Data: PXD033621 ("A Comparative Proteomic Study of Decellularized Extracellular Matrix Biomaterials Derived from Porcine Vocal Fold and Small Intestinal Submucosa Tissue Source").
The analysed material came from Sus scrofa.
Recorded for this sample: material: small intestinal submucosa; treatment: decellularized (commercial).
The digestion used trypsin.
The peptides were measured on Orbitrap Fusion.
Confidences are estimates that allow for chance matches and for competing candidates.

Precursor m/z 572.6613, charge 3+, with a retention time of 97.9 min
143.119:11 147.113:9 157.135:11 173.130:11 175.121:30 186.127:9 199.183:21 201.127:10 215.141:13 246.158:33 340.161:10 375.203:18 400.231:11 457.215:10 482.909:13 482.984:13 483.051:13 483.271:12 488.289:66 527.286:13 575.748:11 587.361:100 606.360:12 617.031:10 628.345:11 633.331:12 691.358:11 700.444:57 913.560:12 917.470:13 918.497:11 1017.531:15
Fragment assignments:
| m/z | ion |
|---|---|
| 175.121 | y1 |
| 246.158 | y2 |
| 375.203 | y3 |
| 488.289 | y4 |
| 587.361 | y5 |
| 700.444 | y6 |
| 913.560 | y8 |
| 633.331 | b5 |
| 917.470 | b8 |
| 199.183 | a2 |
Peptide call: LLNEYGINVLVLEAR
Certainty: very high, 99%
Modified residues: none | Matched intensity: 59% | Residues whose order the peaks leave open: L1-Y5, G6-I7